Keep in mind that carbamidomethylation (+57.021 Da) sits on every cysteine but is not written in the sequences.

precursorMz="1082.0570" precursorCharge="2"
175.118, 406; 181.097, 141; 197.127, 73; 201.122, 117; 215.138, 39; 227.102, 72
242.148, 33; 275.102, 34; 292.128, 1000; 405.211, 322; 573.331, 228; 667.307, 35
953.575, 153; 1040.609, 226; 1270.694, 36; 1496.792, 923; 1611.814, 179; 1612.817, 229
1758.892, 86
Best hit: YQLFDPETQ[+0.9840]SPLAVGIVER [95%]
PTMs: deamidation on Q9 | Formula: C98H151N23O32 | Calculated monoisotopic mass: 2162.0896 Da | Mass error: +4.6 ppm | Bond coverage: 9 of 18 | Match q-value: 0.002 | Precursor neutral mass: 2162.099 Da | Order not shown by the fragments: Y1-Q2, P6-E7, T8-Q9, P11-V14, G15-E18
Assigned peaks: y1 at 175.118, y5 at 573.331, y9 at 953.575, y10 at 1040.609, y12 at 1270.694, y14 at 1496.792, y15 at 1611.814, y16 at 1758.892, b2 at 292.128, b3 at 405.211, b5 at 667.307, b2-NH3 at 275.102, internal PE at 227.102, internal QL at 242.148, y15 iso1 at 1612.817

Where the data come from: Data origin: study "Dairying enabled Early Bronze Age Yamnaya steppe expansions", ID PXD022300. Digestion protease: trypsin. The mass spectrometer was Q Exactive HF.